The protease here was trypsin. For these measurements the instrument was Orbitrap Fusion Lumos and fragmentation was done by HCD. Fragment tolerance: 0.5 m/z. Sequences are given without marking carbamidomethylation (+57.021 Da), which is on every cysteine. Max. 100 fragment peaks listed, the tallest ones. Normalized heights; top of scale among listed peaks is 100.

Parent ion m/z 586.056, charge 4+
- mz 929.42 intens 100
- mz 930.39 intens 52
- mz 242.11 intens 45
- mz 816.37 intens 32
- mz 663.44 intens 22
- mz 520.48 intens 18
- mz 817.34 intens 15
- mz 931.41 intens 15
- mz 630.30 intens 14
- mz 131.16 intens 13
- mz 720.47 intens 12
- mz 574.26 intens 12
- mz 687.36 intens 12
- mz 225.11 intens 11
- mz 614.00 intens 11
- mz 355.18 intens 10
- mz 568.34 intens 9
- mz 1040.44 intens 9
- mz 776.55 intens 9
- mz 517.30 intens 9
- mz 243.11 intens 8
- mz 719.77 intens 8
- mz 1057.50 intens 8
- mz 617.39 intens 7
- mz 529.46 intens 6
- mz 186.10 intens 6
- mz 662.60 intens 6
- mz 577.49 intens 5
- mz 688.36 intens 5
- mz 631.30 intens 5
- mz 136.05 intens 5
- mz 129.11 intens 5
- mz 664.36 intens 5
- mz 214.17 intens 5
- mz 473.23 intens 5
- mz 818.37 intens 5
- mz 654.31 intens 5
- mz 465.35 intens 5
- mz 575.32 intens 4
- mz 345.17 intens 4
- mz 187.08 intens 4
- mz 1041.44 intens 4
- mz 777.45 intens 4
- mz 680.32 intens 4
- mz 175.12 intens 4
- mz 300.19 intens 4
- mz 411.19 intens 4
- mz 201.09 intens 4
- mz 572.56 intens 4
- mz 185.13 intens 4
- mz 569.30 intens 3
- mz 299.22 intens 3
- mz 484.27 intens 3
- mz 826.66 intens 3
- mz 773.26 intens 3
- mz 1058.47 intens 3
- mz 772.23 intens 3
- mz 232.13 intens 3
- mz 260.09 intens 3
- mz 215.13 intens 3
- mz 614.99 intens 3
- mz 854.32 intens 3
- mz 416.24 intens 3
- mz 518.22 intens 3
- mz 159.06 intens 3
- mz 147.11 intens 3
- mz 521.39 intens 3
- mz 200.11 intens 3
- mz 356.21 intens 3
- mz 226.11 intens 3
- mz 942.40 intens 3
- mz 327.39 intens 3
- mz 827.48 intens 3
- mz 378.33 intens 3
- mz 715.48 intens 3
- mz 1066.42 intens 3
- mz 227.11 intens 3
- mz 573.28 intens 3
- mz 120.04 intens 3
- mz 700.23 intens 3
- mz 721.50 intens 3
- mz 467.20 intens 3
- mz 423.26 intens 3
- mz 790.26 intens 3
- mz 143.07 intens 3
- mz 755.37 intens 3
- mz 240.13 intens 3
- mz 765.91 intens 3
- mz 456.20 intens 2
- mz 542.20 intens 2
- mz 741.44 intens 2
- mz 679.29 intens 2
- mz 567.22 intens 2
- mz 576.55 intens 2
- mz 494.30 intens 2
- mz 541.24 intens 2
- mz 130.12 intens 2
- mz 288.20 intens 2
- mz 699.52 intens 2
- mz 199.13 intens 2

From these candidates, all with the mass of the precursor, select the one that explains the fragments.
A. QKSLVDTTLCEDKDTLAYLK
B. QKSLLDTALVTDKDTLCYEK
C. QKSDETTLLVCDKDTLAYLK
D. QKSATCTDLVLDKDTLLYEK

Final answer: C, QKSDETTLLVCDKDTLAYLK. Matched ions (b and y): 13 for A, 4 for B, 20 for C and 4 for D.

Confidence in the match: 99%
Peak annotations: 147.11 (y1), 423.26 (y3), 494.30 (y4), 355.18 (y6(2+)), 614.00 (y10(2+)), 663.44 (y11(2+)), 776.55 (y13(2+)), 790.26 (b7), 242.11 (y2-18), 136.05 (imm(Y))